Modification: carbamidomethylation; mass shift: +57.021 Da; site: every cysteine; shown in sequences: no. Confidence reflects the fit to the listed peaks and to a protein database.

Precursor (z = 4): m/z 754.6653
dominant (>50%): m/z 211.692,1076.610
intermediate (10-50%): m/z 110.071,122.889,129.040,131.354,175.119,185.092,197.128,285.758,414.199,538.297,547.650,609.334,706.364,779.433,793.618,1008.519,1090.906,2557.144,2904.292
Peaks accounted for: 175.119 = y1, 538.297 = y4, 609.334 = y5, 779.433 = y7, 1076.610 = y10, 1008.519 = b10, 110.071 = imm(H)
Putative peptide: EAGRPLSPAEILAAAQHQVPSLGLATVYR - tentative

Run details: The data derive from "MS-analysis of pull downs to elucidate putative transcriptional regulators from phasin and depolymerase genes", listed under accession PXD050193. Species of origin: Cupriavidus necator H16. Conditions of this sample: strain: Re2058/pCB113 (derived from H16); material: promoter pull-down eluate from crude protein extract; medium: mineral salts medium with canola oil and urea; treatment: promoter DNA pull-down. For digestion, trypsin was used. Which instrument? Q Exactive HF. Peaks come from MaxQuant's processed lists, in which most multiply charged fragments are given as 1+.